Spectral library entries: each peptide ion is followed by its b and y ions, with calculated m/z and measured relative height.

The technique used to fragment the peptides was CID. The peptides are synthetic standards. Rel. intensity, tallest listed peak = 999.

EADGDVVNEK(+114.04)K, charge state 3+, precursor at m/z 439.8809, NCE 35
BEGIN PEAKS
147.1128 ... 20 = y1
195.1290 ... 30 = y2++
259.6503 ... 50 = y3++
316.1139 ... 10 = b3
316.6718 ... 539 = y4++
366.2060 ... 979 = y5++
373.1354 ... 290 = b4
389.2507 ... 30 = y2
415.7402 ... 879 = y6++
473.2536 ... 240 = y7++
488.1623 ... 20 = b5
501.7644 ... 699 = y8++
518.2933 ... 70 = y3
559.2778 ... 999 = y9++
587.2308 ... 30 = b6
594.7964 ... 10 = y10++
632.3362 ... 130 = y4
686.2991 ... 20 = b7
731.4046 ... 10 = y5
END PEAKS

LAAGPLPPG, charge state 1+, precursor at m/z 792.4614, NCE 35
BEGIN PEAKS
270.1448 ... 569 = y3
410.2398 ... 90 = b5
480.2816 ... 70 = y5
523.3239 ... 999 = b6
537.3031 ... 190 = y6
608.3402 ... 300 = y7
620.3766 ... 230 = b7
679.3774 ... 30 = y8
717.4294 ... 90 = b8
END PEAKS

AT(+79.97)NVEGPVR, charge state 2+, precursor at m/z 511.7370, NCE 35
BEGIN PEAKS
175.1190 ... 110 = y1
253.0584 ... 40 = b2
367.1013 ... 30 = b3
371.2401 ... 150 = y3
385.7114 ... 80 = y7++
428.2616 ... 989 = y4
466.1697 ... 500 = b4
476.2184 ... 20 = y8++
557.3042 ... 999 = y5
595.2123 ... 360 = b5
652.2338 ... 50 = b6
656.3726 ... 120 = y6
770.4155 ... 110 = y7
848.3550 ... 80 = b8
END PEAKS

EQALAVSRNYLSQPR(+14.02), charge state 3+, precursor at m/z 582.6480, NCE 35
BEGIN PEAKS
189.1346 ... 20 = y1
251.1426 ... 10 = y4++
258.1085 ... 30 = b2
286.1874 ... 140 = y2
307.6847 ... 40 = y5++
329.1456 ... 20 = b3
389.2163 ... 20 = y6++
414.2459 ... 100 = y3
428.2378 ... 20 = b8++
442.2296 ... 30 = b4
446.2378 ... 30 = y7++
485.2592 ... 20 = b9++
501.2780 ... 639 = y4
513.2667 ... 20 = b5
524.2883 ... 90 = y8++
566.7909 ... 80 = b10++
567.8044 ... 919 = y9++
612.3351 ... 20 = b6
614.3621 ... 639 = y5
617.3386 ... 999 = y10++
623.3329 ... 50 = b11++
652.8571 ... 699 = y11++
666.8489 ... 20 = b12++
709.3992 ... 150 = y12++
730.8782 ... 20 = b13++
744.9177 ... 280 = y13++
777.4254 ... 40 = y6
891.4683 ... 50 = y7
END PEAKS

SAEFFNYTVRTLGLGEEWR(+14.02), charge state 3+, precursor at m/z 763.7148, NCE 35
BEGIN PEAKS
288.1190 ... 30 = b3
375.2139 ... 90 = y2
402.2060 ... 10 = y6++
435.1874 ... 50 = b4
487.2587 ... 20 = y8++
504.2565 ... 110 = y3
537.7825 ... 10 = y9++
582.2559 ... 50 = b5
608.2933 ... 130 = b10++
615.8331 ... 140 = y10++
633.2991 ... 240 = y4
658.8171 ... 240 = b11++
665.3673 ... 60 = y11++
690.3206 ... 949 = y5
696.2988 ... 40 = b6
715.3591 ... 470 = b12++
715.8912 ... 150 = y12++
743.8699 ... 400 = b13++
797.4229 ... 70 = y13++
800.4119 ... 749 = b14++
803.4046 ... 160 = y6
828.9227 ... 310 = b15++
854.4443 ... 140 = y14++
859.3621 ... 30 = b7
860.4261 ... 999 = y7
893.4440 ... 120 = b16++
927.9785 ... 380 = y15++
957.9653 ... 200 = b17++
960.4098 ... 40 = b8
973.5101 ... 30 = y8
1001.5127 ... 350 = y16++
1051.0049 ... 120 = b18++
1059.4781 ... 20 = b9
1066.0339 ... 230 = y17++
1074.5579 ... 30 = y9
1215.5793 ... 20 = b10
1316.6270 ... 30 = b11
1429.7111 ... 30 = b12
1430.7750 ... 10 = y12
1486.7325 ... 20 = b13
END PEAKS

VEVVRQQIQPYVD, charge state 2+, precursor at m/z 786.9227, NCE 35
BEGIN PEAKS
233.1132 ... 40 = y2
356.2110 ... 10 = b6++
396.1765 ... 10 = y3
493.2293 ... 579 = y4
540.8116 ... 20 = b9++
583.3562 ... 60 = b5
589.3380 ... 50 = b10++
621.2878 ... 200 = y5
623.3329 ... 20 = y10++
670.8697 ... 320 = b11++
672.8671 ... 50 = y11++
711.4148 ... 160 = b6
720.4039 ... 999 = b12++
734.3719 ... 40 = y6
737.3884 ... 20 = y12++
839.4734 ... 40 = b7
862.4305 ... 10 = y7
952.5574 ... 280 = b8
990.4891 ... 40 = y8
1080.6160 ... 939 = b9
1146.5902 ... 30 = y9
1245.6586 ... 10 = y10
END PEAKS

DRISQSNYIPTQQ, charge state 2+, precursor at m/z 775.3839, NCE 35
BEGIN PEAKS
275.1350 ... 10 = y2
473.2354 ... 709 = y4
586.3195 ... 90 = y5
600.3100 ... 20 = b5
702.3493 ... 50 = b12++
749.3828 ... 10 = y6
801.3849 ... 10 = b7
950.4578 ... 10 = y8
964.4483 ... 100 = b8
1077.5323 ... 999 = b9
1078.5164 ... 430 = y9
1275.6328 ... 20 = b11
1403.6914 ... 30 = b12
END PEAKS

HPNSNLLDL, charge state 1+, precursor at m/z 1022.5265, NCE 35
BEGIN PEAKS
349.1619 ... 30 = b3
473.2970 ... 30 = y4
550.2368 ... 50 = b5
587.3399 ... 60 = y5
663.3209 ... 120 = b6
674.3719 ... 40 = y6
776.4050 ... 340 = b7
788.4149 ... 390 = y7
885.4677 ... 999 = y8
891.4319 ... 609 = b8
END PEAKS

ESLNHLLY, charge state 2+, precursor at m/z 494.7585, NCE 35
BEGIN PEAKS
182.0812 ... 999 = y1
217.0819 ... 50 = b2
295.1652 ... 266 = y2
330.1660 ... 17 = b3
386.7213 ... 67 = y6++
404.2216 ... 233 = b7++
408.2493 ... 33 = y3
430.2372 ... 33 = y7++
444.2089 ... 166 = b4
545.3082 ... 33 = y4
581.2678 ... 17 = b5
659.3511 ... 83 = y5
694.3519 ... 150 = b6
772.4352 ... 100 = y6
807.4359 ... 816 = b7
END PEAKS

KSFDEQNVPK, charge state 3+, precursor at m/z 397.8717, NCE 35
BEGIN PEAKS
147.1128 ... 100 = y1
216.1343 ... 60 = b2
229.1421 ... 60 = y4++
239.6185 ... 60 = b4++
244.1656 ... 999 = y2
293.1714 ... 180 = y5++
304.1397 ... 200 = b5++
343.2340 ... 240 = y3
357.6927 ... 100 = y6++
363.2027 ... 160 = b3
368.1690 ... 380 = b6++
415.2061 ... 40 = y7++
425.1905 ... 420 = b7++
457.2769 ... 919 = y4
474.7247 ... 659 = b8++
478.2296 ... 280 = b4
488.7404 ... 60 = y8++
523.2511 ... 220 = b9++
532.2563 ... 60 = y9++
585.3355 ... 220 = y5
607.2722 ... 200 = b5
735.3308 ... 60 = b6
849.3737 ... 100 = b7
END PEAKS

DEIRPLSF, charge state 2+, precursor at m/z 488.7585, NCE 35
BEGIN PEAKS
166.0863 ... 310 = y1
253.1183 ... 420 = y2
362.7030 ... 20 = b6++
366.2024 ... 20 = y3
406.2191 ... 420 = b7++
463.2551 ... 879 = y4
514.2620 ... 999 = b4
611.3148 ... 20 = b5
724.3988 ... 619 = b6
811.4308 ... 669 = b7
END PEAKS

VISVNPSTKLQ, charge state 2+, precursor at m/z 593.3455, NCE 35
BEGIN PEAKS
213.1598 ... 80 = b2
260.1605 ... 40 = y2
300.1918 ... 70 = b3
337.1976 ... 20 = y6++
388.2554 ... 60 = y3
394.2191 ... 100 = y7++
399.2602 ... 60 = b4
443.7533 ... 20 = y8++
463.7689 ... 60 = b9++
487.2693 ... 200 = y9++
489.3031 ... 30 = y4
513.3031 ... 340 = b5
520.3110 ... 90 = b10++
543.8113 ... 80 = y10++
576.3351 ... 340 = y5
610.3559 ... 20 = b6
673.3879 ... 999 = y6
697.3879 ... 20 = b7
787.4308 ... 669 = y7
798.4356 ... 40 = b8
886.4993 ... 110 = y8
926.5306 ... 80 = b9
973.5313 ... 370 = y9
1039.6146 ... 480 = b10
END PEAKS

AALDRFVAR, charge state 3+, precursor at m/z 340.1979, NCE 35
BEGIN PEAKS
143.0815 ... 80 = b2
246.1561 ... 10 = y2
382.2141 ... 90 = y6++
438.7561 ... 999 = y7++
474.2747 ... 90 = y8++
END PEAKS